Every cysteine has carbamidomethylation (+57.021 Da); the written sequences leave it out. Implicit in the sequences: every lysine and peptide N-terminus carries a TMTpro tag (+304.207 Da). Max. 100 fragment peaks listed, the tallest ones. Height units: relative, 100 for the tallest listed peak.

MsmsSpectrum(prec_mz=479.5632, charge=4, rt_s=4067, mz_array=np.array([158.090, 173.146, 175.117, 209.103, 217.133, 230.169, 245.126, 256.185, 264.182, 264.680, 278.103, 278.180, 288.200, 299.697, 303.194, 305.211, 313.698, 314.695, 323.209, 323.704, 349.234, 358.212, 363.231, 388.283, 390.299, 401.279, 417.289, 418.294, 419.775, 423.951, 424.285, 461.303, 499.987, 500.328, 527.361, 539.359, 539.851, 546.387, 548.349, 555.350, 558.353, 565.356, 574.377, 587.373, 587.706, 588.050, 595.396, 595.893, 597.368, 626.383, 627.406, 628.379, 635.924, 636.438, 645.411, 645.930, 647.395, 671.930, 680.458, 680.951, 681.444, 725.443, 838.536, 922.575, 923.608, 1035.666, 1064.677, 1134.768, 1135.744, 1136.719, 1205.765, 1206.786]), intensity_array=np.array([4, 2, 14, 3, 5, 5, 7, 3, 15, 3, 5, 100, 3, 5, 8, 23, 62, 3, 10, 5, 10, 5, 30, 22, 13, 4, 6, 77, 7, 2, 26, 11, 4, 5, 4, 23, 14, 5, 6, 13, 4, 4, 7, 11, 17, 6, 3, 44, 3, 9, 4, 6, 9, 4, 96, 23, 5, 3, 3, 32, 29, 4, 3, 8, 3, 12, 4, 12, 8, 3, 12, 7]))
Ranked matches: {"LHAVLKPFLLR": "99%"}
Precursor error: -10.0 ppm
Intensity explained: 69%
Protein: SWI/SNF-related matrix-associated actin-dependent regulator of chromatin subfamily A member 1 (SMARCA1, P28370)
Residues: 387-397
Organism: Homo sapiens
Assignments: 158.090 -> y1-NH3+, 175.117 -> y1+, 209.103 -> int. HA, 217.133 -> int. PF-CO, 245.126 -> int. PF, 278.180 -> b2++, 288.200 -> y2+, 305.211 -> intact tag, 313.698 -> b3++, 314.695 -> y5-NH3++, 323.209 -> y5++, 358.212 -> int. PFL, 363.231 -> b4++, 390.299 -> a1+, 401.279 -> y3+, 418.294 -> b1+, 419.775 -> b5++, 424.285 -> b6+++, 499.987 -> y10+++, 527.361 -> a2+, 539.359 -> y6++, 546.387 -> int. LK, 548.349 -> y4+, 555.350 -> b2+, 587.373 -> y7-NH3++, 595.893 -> y7++, 626.383 -> b3+, 627.406 -> b6-NH3++, 628.379 -> y5-NH3+, 635.924 -> b6++, 645.411 -> y5+, 680.951 -> y9++, 725.443 -> b4+, 838.536 -> b5+

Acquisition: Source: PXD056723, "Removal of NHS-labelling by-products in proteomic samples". Species listed for the study: Homo sapiens and Bos taurus. Sample conditions: strain: Expi293; material: cell line tryptic peptides; treatment: Tris quench. Digested with trypsin. Spectra were acquired by HCD fragmentation; the instrument was Orbitrap Ascend.